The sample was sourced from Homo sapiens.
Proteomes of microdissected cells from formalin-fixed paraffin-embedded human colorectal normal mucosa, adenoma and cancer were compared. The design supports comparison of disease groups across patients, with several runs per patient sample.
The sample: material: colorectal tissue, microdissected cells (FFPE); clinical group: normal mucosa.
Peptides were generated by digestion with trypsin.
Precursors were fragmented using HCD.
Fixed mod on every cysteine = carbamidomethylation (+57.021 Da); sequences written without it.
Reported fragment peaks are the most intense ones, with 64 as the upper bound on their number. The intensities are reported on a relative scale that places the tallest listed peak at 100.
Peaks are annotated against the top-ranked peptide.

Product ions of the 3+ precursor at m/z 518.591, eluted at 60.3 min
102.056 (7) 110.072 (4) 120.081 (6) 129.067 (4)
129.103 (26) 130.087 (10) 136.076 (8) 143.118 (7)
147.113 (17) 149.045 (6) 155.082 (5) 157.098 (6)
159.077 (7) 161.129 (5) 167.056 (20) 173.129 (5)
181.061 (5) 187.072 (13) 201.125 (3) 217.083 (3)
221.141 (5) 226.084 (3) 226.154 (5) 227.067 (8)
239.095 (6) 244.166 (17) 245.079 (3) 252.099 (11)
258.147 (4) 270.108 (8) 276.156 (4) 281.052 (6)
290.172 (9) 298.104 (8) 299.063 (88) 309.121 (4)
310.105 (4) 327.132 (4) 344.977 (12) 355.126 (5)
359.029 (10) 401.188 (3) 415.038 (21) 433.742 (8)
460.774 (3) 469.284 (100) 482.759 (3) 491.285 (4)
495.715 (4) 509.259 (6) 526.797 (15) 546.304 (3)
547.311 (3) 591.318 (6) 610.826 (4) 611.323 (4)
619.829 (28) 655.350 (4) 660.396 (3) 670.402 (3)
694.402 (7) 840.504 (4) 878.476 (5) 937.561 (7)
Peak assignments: y1+ +K at 147.113; y2+ +P at 244.166; y6+ at 670.402; y8+ +GL at 840.504; y9+ +P at 937.561; y9++ at 469.284; y10++ +D at 526.797; y11++ +E at 591.318; y12++ +G at 619.829; y13++ +A at 655.350; b2+ +EN[Deamidated] at 245.079; y1-H2O+ at 129.103; y1-NH3+ at 130.087; y2-H2O+ at 226.154; y9-NH3++ at 460.774; y12-H2O++ at 610.826; b2-H2O+ at 227.067; b3-H2O+ at 298.104; b4-H2O+ at 355.126; a1+ at 102.056; a2+ at 217.083; internal AG at 129.067; internal PG at 155.082; internal N[Deamidated]A-CO at 159.077; internal N[Deamidated]A at 187.072; internal DPG at 270.108; y12-H2O++ iso1 at 611.323
Rank 1: EN[Deamidated]AGEDPGLARQAPK
Chance of being right: 99%
Could also be: nothing close
Modifications: deamidation on N2
Chemical formula: C64H104N20O25
Measured neutral mass: 1552.751 Da
Residues whose order the peaks leave open: E1-N2, G8-L9, A10-A13